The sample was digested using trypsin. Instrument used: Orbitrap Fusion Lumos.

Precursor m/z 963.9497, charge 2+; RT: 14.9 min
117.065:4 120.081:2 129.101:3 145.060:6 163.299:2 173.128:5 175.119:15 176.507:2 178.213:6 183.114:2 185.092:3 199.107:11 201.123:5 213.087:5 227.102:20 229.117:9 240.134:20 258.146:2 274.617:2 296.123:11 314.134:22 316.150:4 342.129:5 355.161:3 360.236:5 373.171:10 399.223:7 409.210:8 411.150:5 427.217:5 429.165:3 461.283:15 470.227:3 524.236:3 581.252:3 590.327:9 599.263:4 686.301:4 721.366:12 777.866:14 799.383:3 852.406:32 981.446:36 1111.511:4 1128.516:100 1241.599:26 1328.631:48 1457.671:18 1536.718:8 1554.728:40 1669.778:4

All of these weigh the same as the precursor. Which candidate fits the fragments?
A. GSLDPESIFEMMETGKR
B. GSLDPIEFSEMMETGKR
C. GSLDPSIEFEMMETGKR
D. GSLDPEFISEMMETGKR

Answer: A
For the b and y ions, the match counts are 20 for A, 15 for B, 17 for C and 17 for D.

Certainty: 99%
Annotation:
m/z 175.12: y1+
m/z 360.24: y3+
m/z 461.28: y4+
m/z 590.33: y5+
m/z 721.37: y6+
m/z 852.41: y7+
m/z 981.45: y8+
m/z 1128.52: y9+
m/z 1241.60: y10+
m/z 1328.63: y11+
m/z 1457.67: y12+
m/z 1554.73: y13+
m/z 777.87: y13++
m/z 145.06: b2+
m/z 258.15: b3+
m/z 373.17: b4+
m/z 470.23: b5+
m/z 599.26: b6+
m/z 686.30: b7+
m/z 799.38: b8+
m/z 1536.72: y13-H2O+
m/z 240.13: b3-H2O+
m/z 355.16: b4-H2O+
m/z 581.25: b6-H2O+
m/z 117.07: a2+
m/z 173.13: int SL-CO
m/z 183.11: int SL-H2O
m/z 185.09: int DP-CO
m/z 199.11: int PE-CO
m/z 201.12: int SL
m/z 213.09: int DP
m/z 227.10: int PE
m/z 229.12: int LD
m/z 296.12: int PES-H2O
m/z 314.13: int PES
m/z 316.15: int SLD
m/z 342.13: int DPE
m/z 427.22: int PESI
m/z 429.17: int DPES
m/z 120.08: imm(F)